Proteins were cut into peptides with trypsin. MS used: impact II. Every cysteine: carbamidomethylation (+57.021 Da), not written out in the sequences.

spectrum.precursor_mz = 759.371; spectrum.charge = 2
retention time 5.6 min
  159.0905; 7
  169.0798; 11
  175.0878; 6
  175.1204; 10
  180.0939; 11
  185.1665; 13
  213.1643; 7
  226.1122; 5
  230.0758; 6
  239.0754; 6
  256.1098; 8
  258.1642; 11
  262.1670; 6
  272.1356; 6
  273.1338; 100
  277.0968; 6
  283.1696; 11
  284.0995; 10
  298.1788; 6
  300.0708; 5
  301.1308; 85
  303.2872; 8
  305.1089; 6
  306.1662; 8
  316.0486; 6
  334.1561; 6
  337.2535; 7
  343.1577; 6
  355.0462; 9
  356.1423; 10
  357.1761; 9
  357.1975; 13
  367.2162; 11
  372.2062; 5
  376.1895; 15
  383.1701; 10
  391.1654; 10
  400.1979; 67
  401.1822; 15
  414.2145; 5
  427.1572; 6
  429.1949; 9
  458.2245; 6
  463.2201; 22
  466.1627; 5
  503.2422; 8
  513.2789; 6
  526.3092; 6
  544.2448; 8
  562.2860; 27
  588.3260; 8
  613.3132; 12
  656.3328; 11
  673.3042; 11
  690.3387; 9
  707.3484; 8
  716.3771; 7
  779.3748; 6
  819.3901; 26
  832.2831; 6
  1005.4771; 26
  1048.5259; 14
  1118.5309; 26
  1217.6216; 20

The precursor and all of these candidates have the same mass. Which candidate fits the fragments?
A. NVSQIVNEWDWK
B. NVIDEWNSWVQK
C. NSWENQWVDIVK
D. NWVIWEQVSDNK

Option D.

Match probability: 0.99
Annotated peaks: y3 = 376.1895, y4 = 463.2201, y5 = 562.2860, y6 = 690.3387, y7 = 819.3901, y8 = 1005.4771, y8++ = 503.2422, y9 = 1118.5309, y10 = 1217.6216, b2 = 301.1308, b3 = 400.1979, b4 = 513.2789, y6-NH3 = 673.3042, b2-NH3 = 284.0995, b3-NH3 = 383.1701, a2 = 273.1338, a3 = 372.2062, int(EQV) = 357.1761, imm W = 159.0905